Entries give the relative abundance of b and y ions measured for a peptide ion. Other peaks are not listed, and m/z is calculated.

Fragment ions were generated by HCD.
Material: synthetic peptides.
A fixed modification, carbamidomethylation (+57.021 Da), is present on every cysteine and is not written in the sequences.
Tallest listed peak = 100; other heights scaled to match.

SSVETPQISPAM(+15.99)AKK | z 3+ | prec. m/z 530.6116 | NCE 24
147.113	17	y1
175.071	45	b2
274.140	5	b3
331.189	12	y6^2
374.705	7	y7^2
403.182	4	b4
504.230	8	b5
543.802	86	y10^2
594.326	68	y11^2
658.848	92	y12^2
708.382	100	y13^2
748.402	19	y7

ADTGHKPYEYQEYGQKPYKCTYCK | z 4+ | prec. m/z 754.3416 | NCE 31
147.113	15	y1
187.071	33	b2
288.119	8	b3
307.143	33	y2
435.709	9	b8^2
470.207	12	y3
482.199	23	b5
500.230	25	b9^2
532.583	6	y12^3
560.252	44	y8^2
571.254	10	y4
581.762	31	b10^2
610.294	31	b6
624.299	15	y9^2
645.791	38	b11^2
672.638	11	y15^3
688.328	6	y10^2
710.312	32	b12^2
716.839	50	y11^2
731.285	22	y5
791.844	8	b13^2
798.371	100	y12^2
802.357	9	y18^3
859.380	15	y6
862.892	94	y13^2
870.410	14	b8
884.384	10	b15^2
926.921	35	y14^2
943.432	9	y22^3
948.432	7	b16^2
999.453	26	b9
1008.453	34	y15^2
1022.443	10	y7
1072.974	5	y16^2
1119.496	67	y8
1162.516	14	b10
1203.032	22	y18^2

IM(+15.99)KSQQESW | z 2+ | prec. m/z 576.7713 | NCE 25
205.097	75	y1
261.127	38	b2
292.129	100	y2
302.660	1	b5^2
366.689	3	b6^2
389.222	11	b3
421.172	9	y3
431.210	15	b7^2
474.726	62	b8^2
476.254	7	b4
520.229	9	y8^2
549.230	13	y4
604.312	15	b5
677.289	4	y5
732.371	23	b6
764.321	9	y6
861.413	52	b7
892.416	73	y7
948.445	40	b8
1039.451	37	y8

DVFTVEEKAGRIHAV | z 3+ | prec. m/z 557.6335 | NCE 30
118.086	4	y1
189.123	2	y2
215.103	20	b2
326.182	3	y3
362.171	2	b3
463.219	1	b4
490.785	5	y9^2
555.307	12	y10^2
604.841	21	y11^2
652.389	5	y6
655.365	43	y12^2
723.426	11	y7
728.899	100	y13^2
851.521	4	y8
980.564	3	y9
1109.606	2	y10

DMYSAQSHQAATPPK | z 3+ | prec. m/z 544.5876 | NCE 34
147.113	15	y1
244.166	34	y2
247.075	23	b2
341.218	100	y3
410.138	2	b3
425.233	5	y8^2
442.266	7	y4
468.749	6	y9^2
497.170	1	b4
513.303	2	y5
532.778	4	y10^2
568.296	12	y11^2
584.340	6	y6
611.812	27	y12^2
693.344	19	y13^2
712.399	5	y7
849.458	5	y8
936.490	6	y9
1064.548	1	y10
1135.585	1	y11

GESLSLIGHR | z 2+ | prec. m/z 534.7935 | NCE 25
175.119	14	y1
187.071	32	b2
274.103	42	b3
298.187	1	y5^2
312.178	11	y2
341.703	9	y6^2
369.199	67	y3
387.187	10	b4
398.245	19	y7^2
441.761	85	y8^2
474.219	9	b5
482.283	56	y4
506.283	7	y9^2
587.304	10	b6
595.367	40	y5
682.399	100	y6
700.388	5	b7
757.409	2	b8
795.484	15	y7
882.516	29	y8
894.468	5	b9

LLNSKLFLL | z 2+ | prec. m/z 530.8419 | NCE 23
132.102	16	y1
227.175	44	b2
245.186	17	y2
341.218	6	b3
392.254	1	y3
408.753	5	b7^2
417.758	2	y7^2
428.250	2	b4
465.295	10	b8^2
474.300	5	y8^2
505.338	1	y4
556.345	2	b5
633.433	3	y5
669.429	4	b6
720.465	13	y6
816.498	37	b7
834.508	100	y7
929.582	22	b8
947.592	14	y8

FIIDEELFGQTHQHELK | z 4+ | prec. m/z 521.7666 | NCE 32
147.113	12	y1
260.197	18	y2
261.160	29	b2
263.653	1	y4^2
359.853	1	y9^3
374.244	5	b3
389.239	5	y3
396.212	4	y6^2
408.876	8	y10^3
446.735	8	y7^2
489.271	9	b4
510.765	4	y8^2
526.298	10	y4
539.275	77	y9^2
612.810	100	y10^2
618.313	10	b5
654.357	7	y5
669.352	20	y11^2
733.873	3	y12^2
747.356	15	b6
791.416	9	y6
798.394	4	y13^2
848.410	1	b14^2
855.908	8	y14^2
860.440	1	b7
892.464	9	y7
1020.522	1	y8
1077.544	5	y9
1224.612	2	y10

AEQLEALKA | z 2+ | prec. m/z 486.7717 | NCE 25
201.087	70	b2
218.150	44	y2
266.160	1	y5^2
322.703	1	y6^2
329.146	41	b3
331.234	11	y3
386.732	27	y7^2
402.271	24	y4
442.230	16	b4
451.253	7	y8^2
531.314	46	y5
571.272	8	b5
642.309	16	b6
644.398	63	y6
772.456	100	y7
883.488	5	b8
901.499	6	y8